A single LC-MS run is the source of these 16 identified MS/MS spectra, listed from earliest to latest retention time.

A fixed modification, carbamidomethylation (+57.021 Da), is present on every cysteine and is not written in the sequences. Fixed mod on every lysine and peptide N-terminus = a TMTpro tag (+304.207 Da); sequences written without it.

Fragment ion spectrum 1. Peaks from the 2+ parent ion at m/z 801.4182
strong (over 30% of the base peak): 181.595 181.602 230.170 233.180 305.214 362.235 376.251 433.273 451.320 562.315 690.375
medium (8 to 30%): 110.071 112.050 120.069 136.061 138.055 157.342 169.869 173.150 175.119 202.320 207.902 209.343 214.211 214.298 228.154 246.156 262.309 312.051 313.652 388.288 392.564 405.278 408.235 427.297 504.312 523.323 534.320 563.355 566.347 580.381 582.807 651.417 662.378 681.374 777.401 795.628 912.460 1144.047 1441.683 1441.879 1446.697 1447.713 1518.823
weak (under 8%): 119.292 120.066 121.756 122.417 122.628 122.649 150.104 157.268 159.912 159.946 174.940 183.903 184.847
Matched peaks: y1 +K = 451.320; y2 +D = 566.347; y3 +D = 681.374; y6 +SGS = 912.460; b1 +G = 362.235; b2 +A = 433.273; b3 +E = 562.315; b4 +Q = 690.375; b5 +S = 777.401; a2 = 405.278; a3 = 534.320; a4 = 662.378; cleaved tag = 305.214
Proposed peptides:
#1 GAEQSGSDDK (99%)
Mods: only the fixed ones | Chemical formula: C53[13C]14H110N14[15N]4O26 | Error: +1.8 ppm | Matched intensity: 36%

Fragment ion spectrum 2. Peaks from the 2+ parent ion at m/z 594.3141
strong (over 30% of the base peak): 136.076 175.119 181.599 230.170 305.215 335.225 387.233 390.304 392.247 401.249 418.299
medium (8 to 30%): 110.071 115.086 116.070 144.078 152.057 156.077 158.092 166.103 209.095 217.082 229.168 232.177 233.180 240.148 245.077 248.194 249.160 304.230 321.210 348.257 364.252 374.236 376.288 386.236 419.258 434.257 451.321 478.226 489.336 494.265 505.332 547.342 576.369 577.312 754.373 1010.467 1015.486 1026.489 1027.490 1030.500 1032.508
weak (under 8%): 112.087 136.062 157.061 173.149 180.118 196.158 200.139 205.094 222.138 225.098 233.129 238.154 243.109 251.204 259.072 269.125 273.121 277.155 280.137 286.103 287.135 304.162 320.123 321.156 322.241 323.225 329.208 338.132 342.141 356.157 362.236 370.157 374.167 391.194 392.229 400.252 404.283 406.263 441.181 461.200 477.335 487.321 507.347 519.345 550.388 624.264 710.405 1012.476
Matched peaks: y1 +R = 175.119; y2 +E = 304.162; y3 +S = 391.194; y4 +S = 478.226; y6 +IY = 754.373; b1 +E = 434.257; b2 +I = 547.342; b3 +Y = 710.405; y1-17 = 158.092; y2-17 = 287.135; y3-17 = 374.167; y4-17 = 461.200; y5-17 = 624.264; a1 = 406.263; a2 = 519.345; imm(R-17) = 112.087; imm(Y) = 136.076; cleaved tag = 305.215
Proposed peptides:
#1 EIYSSER (99%)
Mods: only the fixed ones | Chemical formula: C45[13C]7H83N11[15N]2O18 | Error: -1.5 ppm | Matched intensity: 25%

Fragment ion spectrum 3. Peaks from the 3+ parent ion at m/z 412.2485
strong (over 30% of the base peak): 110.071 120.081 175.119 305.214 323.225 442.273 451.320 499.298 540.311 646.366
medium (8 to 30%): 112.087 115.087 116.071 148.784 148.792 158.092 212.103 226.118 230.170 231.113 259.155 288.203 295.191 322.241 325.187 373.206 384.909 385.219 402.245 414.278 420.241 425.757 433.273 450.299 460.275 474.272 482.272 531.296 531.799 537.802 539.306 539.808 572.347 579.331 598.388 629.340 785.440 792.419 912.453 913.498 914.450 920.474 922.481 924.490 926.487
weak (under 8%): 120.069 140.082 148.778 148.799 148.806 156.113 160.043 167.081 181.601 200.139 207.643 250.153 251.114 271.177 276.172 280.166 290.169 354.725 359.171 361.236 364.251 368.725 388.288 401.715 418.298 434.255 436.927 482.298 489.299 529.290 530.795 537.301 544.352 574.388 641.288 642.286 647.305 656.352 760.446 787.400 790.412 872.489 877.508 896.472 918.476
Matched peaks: y1 +R = 175.119; y2 +I = 288.203; y3 +N = 402.245; y4 +P = 499.298; y4^2 = 250.153; y5 +F = 646.366; b1 +Q = 433.273; b2^2 +R = 295.191; b3^2 +F = 368.725; b5^2 +PN = 474.272; y1-17 = 158.092; y2-17 = 271.177; y3-17 = 385.219; y4-17 = 482.272; y5-17 = 629.340; y6-17 = 785.440; b2-17 = 572.347; PNI internal = 325.187; FPN internal = 359.171; imm(R-17) = 112.087; imm(F) = 120.081; cleaved tag = 305.214
Proposed peptides:
#1 QRFPNIR (99%)
Mods: only the fixed ones | Chemical formula: C49[13C]7H92N16[15N]2O13 | Error: -2.4 ppm | Matched intensity: 39%

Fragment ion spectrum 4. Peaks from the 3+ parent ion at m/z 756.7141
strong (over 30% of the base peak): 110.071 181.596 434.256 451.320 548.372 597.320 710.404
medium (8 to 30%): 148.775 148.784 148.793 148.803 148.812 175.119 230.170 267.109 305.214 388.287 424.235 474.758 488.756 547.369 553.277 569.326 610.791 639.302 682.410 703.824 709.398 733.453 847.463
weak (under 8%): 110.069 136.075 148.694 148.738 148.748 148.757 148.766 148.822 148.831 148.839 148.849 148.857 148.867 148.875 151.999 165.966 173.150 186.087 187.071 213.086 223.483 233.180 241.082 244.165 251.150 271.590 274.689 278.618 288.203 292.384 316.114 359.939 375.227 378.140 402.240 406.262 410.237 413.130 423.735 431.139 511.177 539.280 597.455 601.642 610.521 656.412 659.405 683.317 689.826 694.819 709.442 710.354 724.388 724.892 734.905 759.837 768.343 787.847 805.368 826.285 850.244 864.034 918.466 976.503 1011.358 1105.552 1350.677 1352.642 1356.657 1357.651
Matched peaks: y1 +K = 451.320; y2 +P = 548.372; y2^2 = 274.689; y4 +GQ = 733.453; b1 +E = 434.256; b2 +Y = 597.320; b3 +L = 710.404; b4 +H = 847.463; b4^2 = 424.235; b5 +E = 976.503; b5^2 = 488.756; b6 +E = 1105.552; b6^2 = 553.277; b7^2 +D = 610.791; b8^2 +G = 639.302; b9^2 +E = 703.824; b10^2 +E = 768.343; y3-17 = 659.405; b9-18^2 = 694.819; b11-18^2 = 787.847; a1 = 406.262; a2 = 569.326; a3 = 682.410; GQ internal = 186.087; GE internal = 187.071; LH internal = 251.150; HE internal = 267.109; GEE internal = 316.114; EEDG internal = 431.139; HEED internal = 511.177; imm(H) = 110.071; imm(Y) = 136.075; cleaved tag = 305.214
Proposed peptides:
#1 EYLHEEDGEEGQPK (99%)
Mods: only the fixed ones | Chemical formula: C86[13C]14H152N20[15N]4O35 | Error: +0.1 ppm | Matched intensity: 60%

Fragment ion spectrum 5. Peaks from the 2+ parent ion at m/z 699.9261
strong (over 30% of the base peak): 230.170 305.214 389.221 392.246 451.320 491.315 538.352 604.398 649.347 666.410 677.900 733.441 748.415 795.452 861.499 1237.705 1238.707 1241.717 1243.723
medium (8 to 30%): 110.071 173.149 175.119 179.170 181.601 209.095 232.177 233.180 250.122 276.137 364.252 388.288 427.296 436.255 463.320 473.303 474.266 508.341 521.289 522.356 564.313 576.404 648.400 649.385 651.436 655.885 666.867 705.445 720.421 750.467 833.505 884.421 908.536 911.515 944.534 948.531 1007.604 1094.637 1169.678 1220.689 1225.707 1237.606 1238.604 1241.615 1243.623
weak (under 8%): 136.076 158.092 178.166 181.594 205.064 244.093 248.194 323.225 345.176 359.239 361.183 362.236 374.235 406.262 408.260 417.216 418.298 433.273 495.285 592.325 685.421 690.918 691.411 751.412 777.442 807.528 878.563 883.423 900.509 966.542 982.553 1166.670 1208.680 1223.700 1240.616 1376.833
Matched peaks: y1 +K = 451.320; y2 +S = 538.352; y3 +Q = 666.410; y4 +E = 795.452; y5 +L = 908.536; y6 +V = 1007.604; b1 +S = 392.246; b2 +V = 491.315; b3 +L = 604.398; b4 +E = 733.441; b5 +Q = 861.499; b6 +S = 948.531; y3-18 = 648.400; y3-17 = 649.385; y4-18 = 777.442; y4-18^2 = 389.221; b2-18 = 473.303; a1 = 364.252; a2 = 463.320; a3 = 576.404; a4 = 705.445; a5 = 833.505; p-18^2 = 690.918; p-17^2 = 691.411; cleaved tag = 305.214
Proposed peptides:
#1 SVLEQSK (85%)
Mods: only the fixed ones | Chemical formula: C49[13C]14H109N11[15N]4O19 | Error: +0.1 ppm | Matched intensity: 44%

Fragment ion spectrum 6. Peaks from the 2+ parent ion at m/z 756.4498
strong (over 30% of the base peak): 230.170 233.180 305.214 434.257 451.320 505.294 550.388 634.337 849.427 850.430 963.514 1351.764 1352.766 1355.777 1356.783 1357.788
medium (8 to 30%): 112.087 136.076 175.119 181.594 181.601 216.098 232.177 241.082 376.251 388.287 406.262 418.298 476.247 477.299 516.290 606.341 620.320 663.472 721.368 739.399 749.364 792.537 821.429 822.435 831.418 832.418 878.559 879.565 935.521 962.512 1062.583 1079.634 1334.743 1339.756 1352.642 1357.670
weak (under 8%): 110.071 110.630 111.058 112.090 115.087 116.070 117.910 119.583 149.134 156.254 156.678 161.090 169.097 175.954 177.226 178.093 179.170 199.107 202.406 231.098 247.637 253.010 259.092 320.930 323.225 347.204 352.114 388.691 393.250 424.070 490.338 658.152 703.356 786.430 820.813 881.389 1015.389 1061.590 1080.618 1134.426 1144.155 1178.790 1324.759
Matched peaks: y1 +K = 451.320; y2 +V = 550.388; y3 +L = 663.472; y5 +SQ = 878.559; b1 +E = 434.257; b2 +A = 505.294; b3 +E = 634.337; b4 +S = 721.368; b5 +Q = 849.427; b6 +L = 962.512; b4-18 = 703.356; b5-18 = 831.418; a1 = 406.262; a2 = 477.299; a3 = 606.341; a5 = 821.429; cleaved tag = 305.214
Proposed peptides:
#1 EAESQLVK (99%)
Mods: only the fixed ones | Chemical formula: C54[13C]14H116N12[15N]4O21 | Error: -0.1 ppm | Matched intensity: 34%

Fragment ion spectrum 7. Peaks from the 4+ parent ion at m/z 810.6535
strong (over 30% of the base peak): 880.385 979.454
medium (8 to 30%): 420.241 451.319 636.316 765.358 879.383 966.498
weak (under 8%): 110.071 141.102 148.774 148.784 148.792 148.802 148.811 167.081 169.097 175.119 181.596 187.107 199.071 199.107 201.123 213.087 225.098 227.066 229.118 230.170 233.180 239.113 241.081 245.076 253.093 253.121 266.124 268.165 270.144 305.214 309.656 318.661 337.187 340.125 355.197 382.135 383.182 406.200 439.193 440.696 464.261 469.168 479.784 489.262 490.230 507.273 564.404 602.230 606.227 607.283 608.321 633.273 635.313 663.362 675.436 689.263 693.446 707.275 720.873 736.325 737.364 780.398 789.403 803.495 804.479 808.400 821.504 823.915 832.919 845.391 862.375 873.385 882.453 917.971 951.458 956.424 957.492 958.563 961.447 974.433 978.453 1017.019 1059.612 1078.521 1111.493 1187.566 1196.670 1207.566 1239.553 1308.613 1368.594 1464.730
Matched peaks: y1 +K = 451.319; y2 +I = 564.404; y3 +E = 693.446; y4 +Q = 821.504; y5 +H = 958.563; y5^2 = 479.784; y6 +T = 1059.612; y7 +H = 1196.670; y8^2 +E = 663.362; y9^2 +D = 720.873; y10^2 +H = 789.403; y11^2 +S = 832.919; y12^2 +V = 882.453; y13^2 +A = 917.971; y14^2 +P = 966.498; y15^2 +T = 1017.019; b1 +D = 420.241; b2 +S = 507.273; b3 +E = 636.316; b4 +E = 765.358; b5 +D = 880.385; b6 +V = 979.454; b7 +V = 1078.521; b8 +E = 1207.566; b9 +T = 1308.613; y3-18 = 675.436; y4-18 = 803.495; y4-17 = 804.479; y10-18^2 = 780.398; y11-18^2 = 823.915; y14-18^2 = 957.492; b2-18 = 489.262; b5-18 = 862.375; b6-18 = 961.447; a3 = 608.321; a4 = 737.364; a6 = 951.458; PA-28 internal = 141.102; PA internal = 169.097; VS internal = 187.107; TP internal = 199.107; VE-28 internal = 201.123; SH internal = 225.098; ED-18 internal = 227.066; VE internal = 229.118; HT internal = 239.113; ED internal = 245.076; HD internal = 253.093; HQ internal = 266.124; PAV internal = 268.165; TPA internal = 270.144; SHD internal = 340.125; PAVS internal = 355.197; HDE internal = 382.135; VSHD internal = 439.193; SHDE internal = 469.168; PAVSHD internal = 607.283; imm(H) = 110.071; cleaved tag = 305.214
Proposed peptides:
#1 DSEEDVVETPAVSHDEHTHQEIK (99%)
Mods: only the fixed ones | Chemical formula: C125[13C]14H217N33[15N]4O51 | Error: -0.8 ppm | Matched intensity: 79%

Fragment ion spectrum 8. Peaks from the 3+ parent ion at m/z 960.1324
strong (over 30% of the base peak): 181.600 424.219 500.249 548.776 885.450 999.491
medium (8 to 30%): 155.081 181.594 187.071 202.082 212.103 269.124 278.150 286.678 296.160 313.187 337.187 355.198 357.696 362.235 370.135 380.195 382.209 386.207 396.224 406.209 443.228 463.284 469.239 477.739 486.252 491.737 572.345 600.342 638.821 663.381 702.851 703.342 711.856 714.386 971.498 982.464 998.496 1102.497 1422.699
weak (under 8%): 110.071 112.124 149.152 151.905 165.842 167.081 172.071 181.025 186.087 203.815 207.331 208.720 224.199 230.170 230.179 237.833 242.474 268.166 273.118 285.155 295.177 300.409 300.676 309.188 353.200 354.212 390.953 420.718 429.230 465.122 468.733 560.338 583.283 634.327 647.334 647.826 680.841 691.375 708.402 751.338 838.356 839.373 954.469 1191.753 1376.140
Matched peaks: y11 = 1102.497; b1 +G = 362.235; b2 +T = 463.284; b3 +H = 600.342; b3^2 = 300.676; b4 +N = 714.386; b4^2 = 357.696; b5^2 +G = 386.207; b6 +N = 885.450; b6^2 = 443.228; b7 +N = 999.491; b7^2 = 500.249; b8^2 +P = 548.776; b10^2 +PT = 647.826; b11 +Q = 1422.699; b11^2 = 711.856; y2-18 = 186.087; y2-17 = 187.071; b7-17 = 982.464; b7-17^2 = 491.737; b10-18^2 = 638.821; b11-18^2 = 702.851; b11-17^2 = 703.342; a3 = 572.345; a7 = 971.498; PG internal = 155.081; NG internal = 172.071; NS internal = 202.082; NP internal = 212.103; PGL internal = 268.166; PNG internal = 269.124; SGQ internal = 273.118; PPT-18 internal = 278.150; NGL internal = 285.155; PPT internal = 296.160; PGLS internal = 355.198; PNGL internal = 382.209; QPGL internal = 396.224; PPTQ internal = 424.219; PNGLNS internal = 583.283; imm(H) = 110.071
Proposed peptides:
#1 GTHNGNNPPTQPGLSPNGLNSGQMAN (90%)
Mods: only the fixed ones | Chemical formula: C112[13C]7H189N37[15N]2O42S | Error: +0.2 ppm | Matched intensity: 64%

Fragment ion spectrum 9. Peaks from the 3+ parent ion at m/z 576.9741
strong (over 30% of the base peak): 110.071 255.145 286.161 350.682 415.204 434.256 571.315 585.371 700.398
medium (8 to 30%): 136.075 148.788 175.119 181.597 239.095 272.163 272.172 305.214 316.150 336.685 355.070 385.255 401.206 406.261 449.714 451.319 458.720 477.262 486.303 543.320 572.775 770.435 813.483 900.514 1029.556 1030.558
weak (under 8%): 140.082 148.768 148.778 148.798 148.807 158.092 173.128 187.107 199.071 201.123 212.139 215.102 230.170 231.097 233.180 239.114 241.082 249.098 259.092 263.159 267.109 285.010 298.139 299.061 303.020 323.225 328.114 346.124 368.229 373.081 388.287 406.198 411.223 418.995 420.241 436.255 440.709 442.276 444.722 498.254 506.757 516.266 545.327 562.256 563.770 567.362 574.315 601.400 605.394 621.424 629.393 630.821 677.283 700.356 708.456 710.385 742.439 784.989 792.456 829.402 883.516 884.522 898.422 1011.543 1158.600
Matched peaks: y1 +R = 175.119; y2 +P = 272.172; y3 +I = 385.255; y4 +T = 486.303; y5 +V = 585.371; y6 +D = 700.398; y7 +L = 813.483; y8 +S = 900.514; y9 +E = 1029.556; y10 +E = 1158.600; b1 +E = 434.256; b2 +H = 571.315; b2^2 = 286.161; b3 +E = 700.356; b3^2 = 350.682; b4 +E = 829.402; b4^2 = 415.204; b5^2 +S = 458.720; b7^2 +LD = 572.775; y1-17 = 158.092; y2-17 = 255.145; y3-17 = 368.229; y5-18 = 567.362; y9-18 = 1011.543; b4-18^2 = 406.198; b5-18 = 898.422; b5-18^2 = 449.714; b7-18^2 = 563.770; a1 = 406.261; a2 = 543.320; SL-28 internal = 173.128; DV-28 internal = 187.107; SL internal = 201.123; DV internal = 215.102; EE-28 internal = 231.097; HE-28 internal = 239.114; EE-18 internal = 241.082; HE-18 internal = 249.098; EE internal = 259.092; HE internal = 267.109; SLD-18 internal = 298.139; SLD internal = 316.150; EES-18 internal = 328.114; EES internal = 346.124; imm(H) = 110.071; cleaved tag = 305.214; y9 M+1 = 1030.558
Proposed peptides:
#1 EHEESLDVTIPR (99%)
Mods: only the fixed ones | Chemical formula: C68[13C]7H122N18[15N]2O26 | Error: -0.6 ppm | Matched intensity: 72%

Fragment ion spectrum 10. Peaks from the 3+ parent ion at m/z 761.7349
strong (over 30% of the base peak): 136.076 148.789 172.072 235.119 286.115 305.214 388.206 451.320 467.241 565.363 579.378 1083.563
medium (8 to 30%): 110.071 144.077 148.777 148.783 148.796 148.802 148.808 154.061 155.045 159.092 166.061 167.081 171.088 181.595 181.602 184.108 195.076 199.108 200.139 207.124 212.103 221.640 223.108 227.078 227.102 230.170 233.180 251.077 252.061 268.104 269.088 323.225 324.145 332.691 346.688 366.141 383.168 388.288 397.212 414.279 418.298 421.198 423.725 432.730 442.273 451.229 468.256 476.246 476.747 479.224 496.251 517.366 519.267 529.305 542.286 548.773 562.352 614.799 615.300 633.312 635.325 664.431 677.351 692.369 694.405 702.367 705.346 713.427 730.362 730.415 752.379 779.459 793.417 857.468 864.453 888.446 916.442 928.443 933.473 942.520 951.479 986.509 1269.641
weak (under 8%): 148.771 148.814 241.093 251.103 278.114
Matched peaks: y1 +K = 451.320; y2 +N = 565.363; y3 +V = 664.431; y4 +D = 779.459; y5 +Y = 942.520; b1 +H = 442.273; b1^2 = 221.640; b2 +S = 529.305; b3 +Y = 692.369; b3^2 = 346.688; b4 +T = 793.417; b4^2 = 397.212; b5 +A = 864.453; b5^2 = 432.730; b6 +S = 951.479; b6^2 = 476.246; b8^2 +YN = 614.799; b4-18^2 = 388.206; b5-18^2 = 423.725; b6-18 = 933.473; b6-18^2 = 467.241; b7-18^2 = 548.773; a1 = 414.279; imm(H) = 110.071; imm(Y) = 136.076; cleaved tag = 305.214; b6^2 M+1 = 476.747
Proposed peptides:
#1 HSYTASYNIYDVNK (99%)
Mods: only the fixed ones | Chemical formula: C91[13C]14H157N21[15N]4O31 | Error: +0.0 ppm | Matched intensity: 32%

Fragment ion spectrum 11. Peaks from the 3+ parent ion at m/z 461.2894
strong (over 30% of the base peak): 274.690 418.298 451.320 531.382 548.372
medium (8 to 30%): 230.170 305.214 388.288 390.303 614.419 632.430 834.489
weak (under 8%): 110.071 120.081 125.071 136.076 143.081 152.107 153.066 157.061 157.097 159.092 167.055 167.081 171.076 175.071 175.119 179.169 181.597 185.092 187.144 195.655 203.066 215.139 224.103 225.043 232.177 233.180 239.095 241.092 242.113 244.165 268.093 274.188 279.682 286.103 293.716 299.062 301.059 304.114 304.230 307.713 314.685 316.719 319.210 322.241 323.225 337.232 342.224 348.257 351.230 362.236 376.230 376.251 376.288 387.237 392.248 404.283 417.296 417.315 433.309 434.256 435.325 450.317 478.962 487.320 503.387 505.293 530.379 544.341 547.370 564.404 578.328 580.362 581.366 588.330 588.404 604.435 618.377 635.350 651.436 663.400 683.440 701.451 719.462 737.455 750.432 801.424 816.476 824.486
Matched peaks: y1 +K = 451.320; y2 +P = 548.372; y2^2 = 274.690; y3 +D = 663.400; y4 +S = 750.432; b1 +L = 418.298; b2 +L = 531.382; b3 +T = 632.430; b4 +S = 719.462; b5 +D = 834.489; y1-18 = 433.309; b3-18 = 614.419; b4-18 = 701.451; b5-18 = 816.476; a1 = 390.303; a2 = 503.387; a3 = 604.435; SD-28 internal = 175.071; LT-28 internal = 187.144; SD internal = 203.066; LT internal = 215.139; TSD-18 internal = 286.103; TSD internal = 304.114; cleaved tag = 305.214
Proposed peptides:
#1 LLTSDPK (99%)
Mods: only the fixed ones | Chemical formula: C50[13C]14H110N10[15N]4O18 | Error: -0.7 ppm | Matched intensity: 73%

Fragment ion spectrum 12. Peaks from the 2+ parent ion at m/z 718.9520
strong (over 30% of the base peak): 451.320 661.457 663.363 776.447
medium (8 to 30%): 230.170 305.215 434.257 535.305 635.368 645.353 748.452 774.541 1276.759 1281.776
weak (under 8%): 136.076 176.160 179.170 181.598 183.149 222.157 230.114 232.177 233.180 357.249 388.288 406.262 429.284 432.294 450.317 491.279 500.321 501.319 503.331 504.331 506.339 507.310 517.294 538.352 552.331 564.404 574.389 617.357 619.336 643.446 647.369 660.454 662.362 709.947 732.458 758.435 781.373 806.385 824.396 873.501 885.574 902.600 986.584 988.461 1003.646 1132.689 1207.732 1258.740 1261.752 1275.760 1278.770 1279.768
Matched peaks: y1 +K = 451.320; y2 +L = 564.404; y3 +P = 661.457; y4 +I = 774.541; y5 +Q = 902.600; y6 +T = 1003.646; b1 +E = 434.257; b2 +T = 535.305; b3 +Q = 663.363; b4 +I = 776.447; b5 +P = 873.501; b6 +L = 986.584; y3-18 = 643.446; y5-17 = 885.574; b2-18 = 517.294; b3-18 = 645.353; b4-18 = 758.435; a1 = 406.262; a2 = 507.310; a3 = 635.368; a4 = 748.452; p-18^2 = 709.947; TQ internal = 230.114; cleaved tag = 305.215
Proposed peptides:
#1 ETQIPLK (99%)
Mods: only the fixed ones | Chemical formula: C53[13C]14H115N11[15N]4O18 | Error: -0.1 ppm | Matched intensity: 75%

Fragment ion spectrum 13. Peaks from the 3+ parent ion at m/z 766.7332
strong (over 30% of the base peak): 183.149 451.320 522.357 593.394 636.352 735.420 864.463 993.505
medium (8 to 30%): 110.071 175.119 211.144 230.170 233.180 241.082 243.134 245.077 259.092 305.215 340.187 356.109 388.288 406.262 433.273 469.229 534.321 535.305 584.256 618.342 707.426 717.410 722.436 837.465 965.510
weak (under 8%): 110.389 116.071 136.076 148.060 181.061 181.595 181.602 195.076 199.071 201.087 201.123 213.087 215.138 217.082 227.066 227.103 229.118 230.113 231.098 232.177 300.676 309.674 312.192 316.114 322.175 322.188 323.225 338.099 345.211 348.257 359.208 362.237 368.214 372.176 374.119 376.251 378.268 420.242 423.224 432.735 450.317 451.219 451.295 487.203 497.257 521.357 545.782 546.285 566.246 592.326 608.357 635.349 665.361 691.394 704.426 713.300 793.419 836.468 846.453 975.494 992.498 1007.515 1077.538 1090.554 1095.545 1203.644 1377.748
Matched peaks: y1 +K = 451.320; y2 +A = 522.357; y3 +A = 593.394; y4 +E = 722.436; y5 +D = 837.465; y7 +EE = 1095.545; b1 +T = 406.262; b2 +E = 535.305; b3 +T = 636.352; b4 +V = 735.420; b5 +E = 864.463; b6 +E = 993.505; b7 +P = 1090.554; b8 +L = 1203.644; y4-18 = 704.426; y7-18 = 1077.538; b3-18 = 618.342; b4-18 = 717.410; b5-18 = 846.453; b6-18 = 975.494; a1 = 378.268; a3 = 608.357; a4 = 707.426; a5 = 836.468; a6 = 965.510; PL-28 internal = 183.149; EA internal = 201.087; TV internal = 201.123; PL internal = 211.144; ET-18 internal = 213.087; LE-28 internal = 215.138; ED-28 internal = 217.082; ED-18 internal = 227.066; EP internal = 227.103; VE internal = 229.118; ET internal = 231.098; EE-18 internal = 241.082; LE internal = 243.134; ED internal = 245.077; EE internal = 259.092; DEA internal = 316.114; EPL-18 internal = 322.175; EPL internal = 340.187; EED-18 internal = 356.109; LEE internal = 372.176; EED internal = 374.119; EEPL internal = 469.229; LEED internal = 487.203; PLEED internal = 584.256; PLEEDE internal = 713.300; cleaved tag = 305.215
Proposed peptides:
#1 TETVEEPLEEDEAAK (99%)
Mods: only the fixed ones | Chemical formula: C86[13C]14H162N18[15N]4O38 | Error: +0.3 ppm | Matched intensity: 80%

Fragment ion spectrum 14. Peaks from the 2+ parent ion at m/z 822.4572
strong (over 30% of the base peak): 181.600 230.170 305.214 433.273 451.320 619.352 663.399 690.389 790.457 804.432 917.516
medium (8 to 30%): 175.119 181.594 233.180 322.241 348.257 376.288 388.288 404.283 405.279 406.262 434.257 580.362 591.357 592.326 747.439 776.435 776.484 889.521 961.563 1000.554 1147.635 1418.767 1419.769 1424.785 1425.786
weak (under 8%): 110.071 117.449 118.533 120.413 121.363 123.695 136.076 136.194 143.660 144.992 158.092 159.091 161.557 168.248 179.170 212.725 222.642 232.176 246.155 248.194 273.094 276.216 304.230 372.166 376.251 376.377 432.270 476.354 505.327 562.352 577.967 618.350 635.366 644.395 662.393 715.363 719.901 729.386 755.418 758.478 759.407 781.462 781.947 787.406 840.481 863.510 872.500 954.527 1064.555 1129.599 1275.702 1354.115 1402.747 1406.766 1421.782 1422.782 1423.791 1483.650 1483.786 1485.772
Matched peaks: y1 +K = 451.320; y2 +E = 580.362; y4 +LM(ox) = 840.481; y5 +N = 954.527; b1 +Q = 433.273; b2 +W = 619.352; b3 +A = 690.389; b4 +N = 804.432; b5 +L = 917.516; b6 +M(ox) = 1064.555; y2-18 = 562.352; y3-64 = 663.399; y4-64 = 776.484; y6-64 = 961.563; y7-64 = 1147.635; b4-17 = 787.406; b6-64 = 1000.554; b7-64 = 1129.599; a1 = 405.279; a2 = 591.357; a3 = 662.393; a4 = 776.435; a5 = 889.521; p-64^2 = 790.457; WAN internal = 372.166; imm(W) = 159.091; cleaved tag = 305.214
Proposed peptides:
#1 QWANLM(ox)EK (99%)
Mods: oxidation on M6 | Chemical formula: C61[13C]14H120N14[15N]4O20S | Error: +0.0 ppm | Matched intensity: 57%

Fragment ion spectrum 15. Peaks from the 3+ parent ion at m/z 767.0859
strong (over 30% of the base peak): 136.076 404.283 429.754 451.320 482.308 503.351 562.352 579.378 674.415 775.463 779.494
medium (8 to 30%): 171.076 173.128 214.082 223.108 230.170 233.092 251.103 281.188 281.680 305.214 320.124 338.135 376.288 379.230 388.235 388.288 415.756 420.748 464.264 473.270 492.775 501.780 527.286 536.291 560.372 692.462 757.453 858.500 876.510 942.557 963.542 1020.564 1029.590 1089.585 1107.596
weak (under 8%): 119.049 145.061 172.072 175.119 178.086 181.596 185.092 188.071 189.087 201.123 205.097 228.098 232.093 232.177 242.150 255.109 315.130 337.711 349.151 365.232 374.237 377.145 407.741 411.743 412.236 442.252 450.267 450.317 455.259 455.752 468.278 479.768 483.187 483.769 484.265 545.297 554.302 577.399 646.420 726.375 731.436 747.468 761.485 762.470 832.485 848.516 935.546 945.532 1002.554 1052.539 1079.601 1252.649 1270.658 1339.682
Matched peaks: y1 +K = 451.320; y2 +Q = 579.378; y3 +I = 692.462; y4 +S = 779.494; y5 +Y = 942.557; y6 +S = 1029.590; b1 +V = 404.283; b2 +V = 503.351; b3 +G = 560.372; b4 +N = 674.415; b5 +T = 775.463; b6 +T = 876.510; b7 +S = 963.542; b8 +G = 1020.564; b9 +S = 1107.596; b10 +Y = 1270.658; y2-17 = 562.352; y2-17^2 = 281.680; y4-18 = 761.485; y4-17 = 762.470; b5-18 = 757.453; b6-18 = 858.500; b7-18 = 945.532; b8-18 = 1002.554; b9-18 = 1089.585; b10-18 = 1252.649; b11-18 = 1339.682; a1 = 376.288; a4 = 646.420; a5 = 747.468; a6 = 848.516; a7 = 935.546; a9 = 1079.601; SG internal = 145.061; TS-18 internal = 171.076; GN internal = 172.072; SI-28 internal = 173.128; TS internal = 189.087; SI internal = 201.123; SGS-18 internal = 214.082; SY-28 internal = 223.108; SGS internal = 232.093; SY-18 internal = 233.092; IQ internal = 242.150; SY internal = 251.103; SYS-18 internal = 320.124; SYS internal = 338.135; imm(Y) = 136.076; cleaved tag = 305.214
Proposed peptides:
#1 VVGNTTSGSYSYSIQK (99%)
Mods: only the fixed ones | Chemical formula: C89[13C]14H165N21[15N]4O33 | Error: +0.3 ppm | Matched intensity: 72%

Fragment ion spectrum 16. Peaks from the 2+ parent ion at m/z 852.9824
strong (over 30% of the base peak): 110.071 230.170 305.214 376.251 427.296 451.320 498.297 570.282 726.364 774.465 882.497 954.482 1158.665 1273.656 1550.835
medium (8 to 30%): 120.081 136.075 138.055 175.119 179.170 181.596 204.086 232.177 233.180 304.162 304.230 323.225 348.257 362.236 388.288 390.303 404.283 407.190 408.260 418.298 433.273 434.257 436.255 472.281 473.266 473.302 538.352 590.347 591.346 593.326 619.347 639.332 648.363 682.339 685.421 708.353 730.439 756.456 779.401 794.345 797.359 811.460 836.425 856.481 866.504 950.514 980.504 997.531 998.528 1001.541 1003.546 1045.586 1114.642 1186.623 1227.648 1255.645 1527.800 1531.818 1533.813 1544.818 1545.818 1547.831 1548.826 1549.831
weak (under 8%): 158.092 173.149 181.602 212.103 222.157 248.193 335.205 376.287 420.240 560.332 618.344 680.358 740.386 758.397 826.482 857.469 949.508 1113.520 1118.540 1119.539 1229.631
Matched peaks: y1 +K = 451.320; y2 +S = 538.352; y3 +F = 685.421; y4 +A = 756.456; b1 +A = 376.251; b3 +TN = 591.346; b4 +G = 648.363; b5 +M = 779.401; b6 +G = 836.425; b7 +L = 949.508; a1 = 348.257; imm(F) = 120.081; cleaved tag = 305.214
Proposed peptides:
#1 ATNGMGLAFSK (90%)
Mods: only the fixed ones | Chemical formula: C63[13C]14H127N15[15N]4O21S | Error: -1.4 ppm | Matched intensity: 15%

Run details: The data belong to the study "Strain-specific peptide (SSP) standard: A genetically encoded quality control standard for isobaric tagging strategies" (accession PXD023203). Organism: Mus musculus. The sample: material: liver; mixed channels: liver from 8 mouse strains (129S1/SvImJ, A/J, C57BL/6J, CAST/EiJ, NOD/ShiLtJ, NZO/HlLtJ, PWK/PhJ, WSB/EiJ). Protein digestion was performed with trypsin. Recorded with HCD fragmentation (instrument: Orbitrap Eclipse).